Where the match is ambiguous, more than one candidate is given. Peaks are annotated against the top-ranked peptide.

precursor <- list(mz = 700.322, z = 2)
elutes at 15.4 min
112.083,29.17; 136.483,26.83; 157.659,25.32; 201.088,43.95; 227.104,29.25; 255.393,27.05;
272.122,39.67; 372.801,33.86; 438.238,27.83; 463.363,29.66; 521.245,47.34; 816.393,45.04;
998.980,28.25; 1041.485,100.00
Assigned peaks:
b2: 201.09
b3: 272.12
y3: 438.24
y8++: 521.25
y8: 1041.49
First choice: EAASPEFTEYQK - 90%
Mods: none
Intensity explained: 49%
Bonds covered: 4 of 11
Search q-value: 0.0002
Measured neutral mass: 1398.629 Da

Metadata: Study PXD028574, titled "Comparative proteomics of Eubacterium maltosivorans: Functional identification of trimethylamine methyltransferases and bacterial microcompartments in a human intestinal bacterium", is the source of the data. Biological source: Eubacterium maltosivorans. The digestion used trypsin. Instrument: Orbitrap Exploris 480; fragmentation: HCD.